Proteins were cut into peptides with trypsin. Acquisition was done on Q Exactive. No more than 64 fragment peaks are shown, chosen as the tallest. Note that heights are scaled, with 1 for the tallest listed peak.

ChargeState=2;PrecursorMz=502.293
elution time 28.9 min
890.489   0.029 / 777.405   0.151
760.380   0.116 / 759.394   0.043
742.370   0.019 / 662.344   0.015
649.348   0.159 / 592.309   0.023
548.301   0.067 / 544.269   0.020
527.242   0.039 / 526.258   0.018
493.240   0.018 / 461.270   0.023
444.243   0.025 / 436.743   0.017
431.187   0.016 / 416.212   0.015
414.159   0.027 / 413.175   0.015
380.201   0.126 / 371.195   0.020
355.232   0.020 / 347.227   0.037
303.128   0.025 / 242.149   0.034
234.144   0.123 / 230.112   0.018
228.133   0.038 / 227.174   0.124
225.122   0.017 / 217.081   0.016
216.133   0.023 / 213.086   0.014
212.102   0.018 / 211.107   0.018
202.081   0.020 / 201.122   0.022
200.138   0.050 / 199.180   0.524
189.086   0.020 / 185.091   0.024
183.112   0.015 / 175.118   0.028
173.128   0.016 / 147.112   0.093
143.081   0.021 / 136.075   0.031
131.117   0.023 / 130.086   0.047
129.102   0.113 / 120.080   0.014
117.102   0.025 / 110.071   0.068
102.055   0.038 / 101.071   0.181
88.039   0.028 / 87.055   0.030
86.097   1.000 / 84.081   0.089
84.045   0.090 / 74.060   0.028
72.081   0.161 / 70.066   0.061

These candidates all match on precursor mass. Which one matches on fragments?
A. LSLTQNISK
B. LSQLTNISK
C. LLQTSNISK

C, sequence LLQTSNISK. Matched b and y ions: 6 for A, 6 for B and 10 for C.

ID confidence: very high
Annotated peaks: 147.11 y1; 234.14 y2; 347.23 y3; 461.27 y4; 548.30 y5; 649.35 y6; 777.41 y7; 890.49 y8; 227.17 b2; 355.23 b3; 129.10 y1-H2O; 130.09 y1-NH3; 216.13 y2-H2O; 444.24 y4-NH3; 759.39 y7-H2O; 760.38 y7-NH3; 380.20 y7-H2O^2+; 436.74 y8-H2O^2+; 199.18 a2; 173.13 internal IS-CO; 183.11 internal IS-H2O; 189.09 internal TS; 200.14 internal NI-CO; 201.12 internal IS; 202.08 internal SN; 212.10 internal QT-H2O; 228.13 internal NI; 230.11 internal QT; 242.15 internal LQ; 303.13 internal TSN; 416.21 internal TSNI; 431.19 internal QTSN; 74.06 immonium T; 84.05 immonium Q-NH3; 84.08 immonium K-NH3; 86.10 immonium L/I; 87.06 immonium N; 101.07 immonium Q